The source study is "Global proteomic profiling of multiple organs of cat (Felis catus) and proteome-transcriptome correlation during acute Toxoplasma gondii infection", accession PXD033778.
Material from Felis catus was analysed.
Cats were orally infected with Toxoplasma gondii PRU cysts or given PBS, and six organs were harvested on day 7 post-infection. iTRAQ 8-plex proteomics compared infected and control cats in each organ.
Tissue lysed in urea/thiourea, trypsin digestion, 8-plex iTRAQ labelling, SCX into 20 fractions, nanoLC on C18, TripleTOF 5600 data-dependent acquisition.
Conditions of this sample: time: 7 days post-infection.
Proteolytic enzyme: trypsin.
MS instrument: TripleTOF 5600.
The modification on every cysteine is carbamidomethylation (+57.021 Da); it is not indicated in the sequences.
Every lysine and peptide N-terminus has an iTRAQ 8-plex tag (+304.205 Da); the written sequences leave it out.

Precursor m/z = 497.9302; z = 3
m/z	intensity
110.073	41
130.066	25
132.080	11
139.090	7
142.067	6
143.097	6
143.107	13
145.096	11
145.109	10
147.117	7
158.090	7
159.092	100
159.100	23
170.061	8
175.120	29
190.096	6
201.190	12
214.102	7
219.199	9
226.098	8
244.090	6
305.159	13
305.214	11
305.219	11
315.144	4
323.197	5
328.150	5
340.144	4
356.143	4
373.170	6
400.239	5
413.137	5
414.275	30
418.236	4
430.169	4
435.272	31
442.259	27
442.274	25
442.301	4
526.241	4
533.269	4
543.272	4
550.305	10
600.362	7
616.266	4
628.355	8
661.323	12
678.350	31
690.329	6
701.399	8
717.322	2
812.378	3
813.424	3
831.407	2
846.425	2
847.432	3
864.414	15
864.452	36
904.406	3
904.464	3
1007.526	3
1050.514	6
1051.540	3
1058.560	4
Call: HWWQDLFR (0.99)
Elemental formula: C65[13C]7H98N19[15N]O15 | Theoretical neutral mass: 1490.7726 Da | Precursor mass error: -2.5 ppm | Precursor neutral mass: 1490.769 Da | Residues whose order the peaks leave open: L6-F7
Labelled peaks:
110.073  Imm-H
158.090  y1-NH3
159.092  Imm-W
175.120  y1
305.159  y2-NH3
305.214  tag ion
315.144  int(WQ)
373.170  int(WW)
414.275  a1
435.272  y3
442.274  b1
533.269  y4-NH3
550.305  y4
600.362  a2
628.355  b2
661.323  y5-NH3
678.350  y5
846.425  y6-H2O
864.452  y6
1050.514  y7